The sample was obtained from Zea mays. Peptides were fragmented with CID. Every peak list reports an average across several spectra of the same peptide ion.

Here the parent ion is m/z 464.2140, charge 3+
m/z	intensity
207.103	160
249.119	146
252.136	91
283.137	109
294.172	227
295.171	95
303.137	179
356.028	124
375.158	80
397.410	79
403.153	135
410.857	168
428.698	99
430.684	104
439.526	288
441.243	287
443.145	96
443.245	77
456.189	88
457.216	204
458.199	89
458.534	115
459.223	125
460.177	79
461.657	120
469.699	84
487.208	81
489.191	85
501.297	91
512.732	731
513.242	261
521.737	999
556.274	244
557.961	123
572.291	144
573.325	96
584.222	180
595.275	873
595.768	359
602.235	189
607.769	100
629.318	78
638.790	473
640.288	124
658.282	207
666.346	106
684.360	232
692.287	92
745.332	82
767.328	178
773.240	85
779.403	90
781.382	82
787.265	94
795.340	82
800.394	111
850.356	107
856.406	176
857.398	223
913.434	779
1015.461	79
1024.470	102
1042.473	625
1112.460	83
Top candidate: GGSFEGGDKDFFK
ID confidence: confident, 99%
Calculated mass: 1389.6201 Da; Bond coverage: 9 of 12
Assignments: 294.172: y(2) | 295.171: y(2) isotope | 428.698: y(7)(2+) | 441.243: y(3) | 457.216: y(8)(2+) | 458.199: precursor-18(3+) | 458.534: precursor-17(3+) | 460.177: b(5)-18 | 512.732: y(9)-18(2+) | 513.242: y(9)-17(2+) | 521.737: y(9)(2+) | 556.274: y(4) | 595.275: y(10)(2+) | 595.768: y(10)(2+) isotope | 638.790: y(11)(2+) | 658.282: y(12)-18(2+) | 666.346: y(5)-18 | 684.360: y(5) | 781.382: y(6)-18 | 856.406: y(7) | 913.434: y(8) | 1024.470: y(9)-18 | 1042.473: y(9)